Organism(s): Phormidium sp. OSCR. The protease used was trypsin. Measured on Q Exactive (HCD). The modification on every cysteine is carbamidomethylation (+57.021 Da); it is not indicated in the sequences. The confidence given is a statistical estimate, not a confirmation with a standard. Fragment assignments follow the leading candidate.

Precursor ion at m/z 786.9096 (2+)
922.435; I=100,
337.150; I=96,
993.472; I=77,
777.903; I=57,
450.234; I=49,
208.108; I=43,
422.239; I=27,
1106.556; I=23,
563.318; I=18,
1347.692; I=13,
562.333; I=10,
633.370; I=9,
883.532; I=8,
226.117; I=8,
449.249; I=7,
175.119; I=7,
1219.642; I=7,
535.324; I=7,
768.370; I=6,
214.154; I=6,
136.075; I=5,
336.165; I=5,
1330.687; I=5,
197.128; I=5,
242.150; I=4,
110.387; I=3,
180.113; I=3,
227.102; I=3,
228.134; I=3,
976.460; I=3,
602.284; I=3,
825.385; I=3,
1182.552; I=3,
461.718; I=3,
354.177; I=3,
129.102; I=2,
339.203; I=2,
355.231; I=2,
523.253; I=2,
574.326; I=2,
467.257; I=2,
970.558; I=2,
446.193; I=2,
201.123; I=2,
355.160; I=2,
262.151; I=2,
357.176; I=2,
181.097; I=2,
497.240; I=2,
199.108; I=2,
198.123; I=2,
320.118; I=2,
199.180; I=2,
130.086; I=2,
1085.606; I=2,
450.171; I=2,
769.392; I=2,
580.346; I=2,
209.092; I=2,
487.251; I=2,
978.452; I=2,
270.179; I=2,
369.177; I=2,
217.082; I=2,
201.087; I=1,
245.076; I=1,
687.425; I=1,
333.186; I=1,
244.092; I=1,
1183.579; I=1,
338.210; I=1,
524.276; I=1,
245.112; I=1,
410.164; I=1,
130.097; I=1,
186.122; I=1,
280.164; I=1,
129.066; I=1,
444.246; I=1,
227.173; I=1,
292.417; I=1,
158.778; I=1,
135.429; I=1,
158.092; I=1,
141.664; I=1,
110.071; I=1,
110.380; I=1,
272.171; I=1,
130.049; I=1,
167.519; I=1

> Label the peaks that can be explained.
y1+ (175.119) | y2+ (262.151) | y7+ (768.370) | y8+ (825.385) | y9+ (922.435) | y9++ (461.718) | y10+ (993.472) | y10++ (497.240) | y11+ (1106.556) | y12+ (1219.642) | y13+ (1347.692) | b2+ (226.117) | b3+ (354.177) | b4+ (467.257) | b5+ (580.346) | y1-NH3+ (158.092) | y10-NH3+ (976.460) | y13-NH3+ (1330.687) | b2-H2O+ (208.108) | b2-NH3+ (209.092) | b3-H2O+ (336.165) | b3-NH3+ (337.150) | b4-H2O+ (449.249) | b4-NH3+ (450.234) | b5-H2O+ (562.333) | b5-NH3+ (563.318) | b6-H2O+ (633.370) | a2+ (198.123) | precursor-H2O++ (777.903) | int(LI-CO) (199.180) | int(QL-CO) (214.154) | int(LI) (227.173) | int(QL) (242.150) | int(PQL) (339.203) | int(QLI) (355.231) | Y immonium (136.075)

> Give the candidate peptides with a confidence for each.
1) QPQLIAPGGNAYTSR: 0.99

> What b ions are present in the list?
b2, b3, b4 and b5.